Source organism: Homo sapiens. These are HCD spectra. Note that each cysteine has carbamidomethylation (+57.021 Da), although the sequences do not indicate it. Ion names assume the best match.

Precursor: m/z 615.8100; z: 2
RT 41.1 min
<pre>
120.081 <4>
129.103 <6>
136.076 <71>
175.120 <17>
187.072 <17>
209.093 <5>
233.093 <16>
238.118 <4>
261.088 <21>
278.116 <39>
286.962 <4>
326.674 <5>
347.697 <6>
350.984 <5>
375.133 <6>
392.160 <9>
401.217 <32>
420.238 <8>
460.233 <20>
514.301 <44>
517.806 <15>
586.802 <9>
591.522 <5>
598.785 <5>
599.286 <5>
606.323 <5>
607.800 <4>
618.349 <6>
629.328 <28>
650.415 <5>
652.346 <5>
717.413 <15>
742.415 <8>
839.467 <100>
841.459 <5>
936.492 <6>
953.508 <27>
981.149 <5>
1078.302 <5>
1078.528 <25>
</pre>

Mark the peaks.
175.120 y_1 +R, 401.217 y_3 +PE, 514.301 y_4 +L, 629.328 y_5 +D, 742.415 y_6 +L, 839.467 y_7 +P, 420.238 y_7^2, 953.508 y_8 +N, 278.116 b_2 +YN, 392.160 b_3 +N, 936.492 y_8-NH3, 261.088 b_2-NH3, 375.133 b_3-NH3, 136.076 Imm-Y

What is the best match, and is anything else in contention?
YNNPLDLPER
Chance of being right: 99%

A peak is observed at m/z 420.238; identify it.
m/z 420.238 represents y_7^2, namely the last 7 residues (PLDLPER), charge 2+.